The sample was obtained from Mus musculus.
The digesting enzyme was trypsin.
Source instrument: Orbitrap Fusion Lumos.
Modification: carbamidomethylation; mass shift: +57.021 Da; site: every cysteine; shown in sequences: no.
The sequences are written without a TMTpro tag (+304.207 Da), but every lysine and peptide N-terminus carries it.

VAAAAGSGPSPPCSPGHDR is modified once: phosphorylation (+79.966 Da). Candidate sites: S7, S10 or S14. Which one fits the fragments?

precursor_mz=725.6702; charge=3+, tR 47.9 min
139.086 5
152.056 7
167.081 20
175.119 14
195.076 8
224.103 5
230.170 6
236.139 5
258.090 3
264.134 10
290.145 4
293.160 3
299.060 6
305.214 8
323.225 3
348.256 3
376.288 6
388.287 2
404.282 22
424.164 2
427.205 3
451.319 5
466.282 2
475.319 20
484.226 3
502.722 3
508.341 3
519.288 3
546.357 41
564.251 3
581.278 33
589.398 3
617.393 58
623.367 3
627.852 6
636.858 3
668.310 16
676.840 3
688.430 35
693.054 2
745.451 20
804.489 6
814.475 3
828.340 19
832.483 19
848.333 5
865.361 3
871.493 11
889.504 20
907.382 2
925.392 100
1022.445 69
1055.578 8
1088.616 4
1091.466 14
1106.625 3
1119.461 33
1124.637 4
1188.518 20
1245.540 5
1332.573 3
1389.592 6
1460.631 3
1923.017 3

Position of the modification: S10. Written out: VAAAAGSGPS[+79.9663]PPCSPGHDR. Supporting ion data: b7 at 832.483 and b8 at 889.504. Fit: S10, not S7. It is S10, and not S14, that fits y7 at 828.340, y8 at 925.392 and y9 at 1022.445.

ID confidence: 99%
Peaks accounted for: 925.392: y8, 1022.445: y9, 617.393: b4, 546.357: b3, 688.430: b5, 581.278: y5, 404.282: b1, 745.451: b6, 1188.518: y11-H3PO4, 889.504: b8, 475.319: b2, 832.483: b7, 828.340: y7, 668.310: y6, 175.119: y1, 1091.466: y10-H3PO4, 871.493: b8-H2O, 1055.578: b10-H3PO4, 305.214: intact tag, 376.288: a1, 804.489: a7, 1389.592: y14-H3PO4, 1245.540: y12-H3PO4, 290.145: y2, 484.226: y4, 1460.631: y15-H3PO4, 1332.573: y13-H3PO4, 589.398: a4, 564.251: y5-NH3, 502.722: y9-H2O^2, 427.205: y3, 258.090: PC internal, 814.475: b7-H2O, 907.382: y8-H2O